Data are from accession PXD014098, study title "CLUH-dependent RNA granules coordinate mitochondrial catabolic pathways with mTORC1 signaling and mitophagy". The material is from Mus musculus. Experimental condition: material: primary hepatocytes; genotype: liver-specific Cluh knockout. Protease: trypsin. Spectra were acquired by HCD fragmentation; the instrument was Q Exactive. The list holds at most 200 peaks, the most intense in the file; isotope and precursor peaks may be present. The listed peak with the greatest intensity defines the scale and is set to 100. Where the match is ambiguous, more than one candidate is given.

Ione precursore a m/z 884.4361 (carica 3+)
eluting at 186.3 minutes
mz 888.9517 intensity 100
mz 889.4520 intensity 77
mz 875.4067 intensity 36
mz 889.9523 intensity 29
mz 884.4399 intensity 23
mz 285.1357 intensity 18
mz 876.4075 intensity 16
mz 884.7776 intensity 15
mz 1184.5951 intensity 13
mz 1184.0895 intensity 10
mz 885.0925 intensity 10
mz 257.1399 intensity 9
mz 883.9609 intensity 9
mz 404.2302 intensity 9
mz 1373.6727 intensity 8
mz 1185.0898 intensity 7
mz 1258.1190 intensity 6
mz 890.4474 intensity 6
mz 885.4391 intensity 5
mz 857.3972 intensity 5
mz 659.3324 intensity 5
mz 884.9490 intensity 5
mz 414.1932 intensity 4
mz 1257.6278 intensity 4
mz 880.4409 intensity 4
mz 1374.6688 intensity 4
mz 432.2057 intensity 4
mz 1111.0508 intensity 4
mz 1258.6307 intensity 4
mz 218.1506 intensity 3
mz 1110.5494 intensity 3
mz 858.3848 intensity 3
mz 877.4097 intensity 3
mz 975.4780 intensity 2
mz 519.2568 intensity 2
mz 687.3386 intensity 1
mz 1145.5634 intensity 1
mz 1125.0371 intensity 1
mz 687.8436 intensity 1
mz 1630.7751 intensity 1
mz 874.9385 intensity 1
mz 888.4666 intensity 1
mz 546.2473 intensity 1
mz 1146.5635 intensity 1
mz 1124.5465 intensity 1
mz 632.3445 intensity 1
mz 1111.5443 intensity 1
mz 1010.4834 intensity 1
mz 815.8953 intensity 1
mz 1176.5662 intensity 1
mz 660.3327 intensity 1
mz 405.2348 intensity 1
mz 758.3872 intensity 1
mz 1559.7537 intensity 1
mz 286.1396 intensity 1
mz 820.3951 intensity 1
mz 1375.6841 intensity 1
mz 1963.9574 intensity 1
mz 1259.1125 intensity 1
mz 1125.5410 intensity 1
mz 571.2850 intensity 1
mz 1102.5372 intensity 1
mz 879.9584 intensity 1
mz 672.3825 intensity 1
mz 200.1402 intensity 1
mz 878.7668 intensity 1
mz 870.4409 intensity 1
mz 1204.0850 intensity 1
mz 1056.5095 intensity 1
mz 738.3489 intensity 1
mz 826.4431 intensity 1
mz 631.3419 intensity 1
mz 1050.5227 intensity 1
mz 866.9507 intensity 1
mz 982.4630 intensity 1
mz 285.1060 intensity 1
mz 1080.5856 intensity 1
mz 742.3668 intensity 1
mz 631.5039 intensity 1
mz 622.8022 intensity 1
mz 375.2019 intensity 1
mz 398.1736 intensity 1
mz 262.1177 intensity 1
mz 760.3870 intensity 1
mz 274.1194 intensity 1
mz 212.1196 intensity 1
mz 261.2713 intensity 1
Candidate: HFFNITDPRTVFASEQELDWAK
Confidence in the match: 99%
PTMs: none
Formula: C122H175N31O36
Theoretical neutral mass: 2650.2816 Da
Error: +1.8 ppm
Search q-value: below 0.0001
From protein: Sideroflexin-2 (Sfxn2, Q925N2)
Order taken from the database: P8-F12, A13-E17, A21-K22
Peaks accounted for: y2-H2O 200.1402 | y2 218.1506 | a2 257.1399 | internal-FN 262.1177 | b2 285.1357 | b2 13C 286.1396 | internal-FNI 375.2019 | y3 404.2302 | y3 13C 405.2348 | b3-H2O 414.1932 | b3 432.2057 | y4 519.2568 | b4 546.2473 | a5 631.3419 | y5 632.3445 | b5 659.3324 | b5 13C 660.3327 | internal-PRTVFA 672.3825 | b6-H2O 742.3668 | b6 760.3870 | b7-H2O 857.3972 | b7-NH3 858.3848 | b7 875.4067 | b7 13C 876.4075 | b7 13C2 877.4097 | parent-NH3³⁺ 878.7668 | y15-NH3²⁺ 880.4409 | parent³⁺ 884.4399 | parent³⁺ 13C 884.7776 | y15²⁺ 888.9517 | y15²⁺ 13C 889.4520 | y15²⁺ 13C2 889.9523 | y15²⁺ 13C3 890.4474 | b17²⁺ 1010.4834 | y19²⁺ 1110.5494 | y19²⁺ 13C 1111.0508 | y19²⁺ 13C2 1111.5443 | b19²⁺ 1124.5465 | y10 1176.5662 | y20²⁺ 1184.0895 | y20²⁺ 13C 1184.5951 | y20²⁺ 13C2 1185.0898 | y21²⁺ 1257.6278 | y21²⁺ 13C 1258.1190 | y21²⁺ 13C2 1258.6307